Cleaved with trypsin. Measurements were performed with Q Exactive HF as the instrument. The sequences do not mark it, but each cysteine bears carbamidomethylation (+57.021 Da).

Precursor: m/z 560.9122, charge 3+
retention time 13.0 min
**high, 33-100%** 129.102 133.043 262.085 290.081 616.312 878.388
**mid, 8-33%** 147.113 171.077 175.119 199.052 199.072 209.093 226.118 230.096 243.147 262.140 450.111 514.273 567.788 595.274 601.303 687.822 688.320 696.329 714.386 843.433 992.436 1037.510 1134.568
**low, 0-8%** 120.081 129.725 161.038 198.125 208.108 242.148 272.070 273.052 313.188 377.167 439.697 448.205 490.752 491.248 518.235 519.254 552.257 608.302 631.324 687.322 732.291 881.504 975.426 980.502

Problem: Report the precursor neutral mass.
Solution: The m/z less the proton mass (1.00728), all multiplied by 3, is 1679.715 Da.

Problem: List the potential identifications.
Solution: CECPPGHELSPNQR
Confidence: near certain, 99%
Next best: none

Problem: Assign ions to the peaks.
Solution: 133.043 a1, 175.119 y1, 262.085 a2, 272.070 b2-18, 290.081 b2, 450.111 b3, 490.752 y8(2+), 514.273 y4, 518.235 internal PPGHE, 519.254 y9(2+), 567.788 y10(2+), 601.303 y5, 616.312 y11(2+), 631.324 internal PPGHEL, 687.322 y12-18(2+), 687.822 y12-17(2+), 688.320 y12-17(2+) isotope, 696.329 y12(2+), 714.386 y6, 843.433 y7, 980.502 y8, 1037.510 y9, 1134.568 y10

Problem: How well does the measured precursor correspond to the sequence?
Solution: Theoretical m/z = 560.9121, thus error = +0.2 ppm.

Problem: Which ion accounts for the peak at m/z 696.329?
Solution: The peak at m/z 696.329 is the ion y12(2+), which here means the last 12 residues (CPPGHELSPNQR), charge 2+.

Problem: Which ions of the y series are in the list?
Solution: y1, y4, y5, y6, y7, y8, y9, y10, y11 and y12.

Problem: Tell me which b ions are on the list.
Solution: b2 and b3.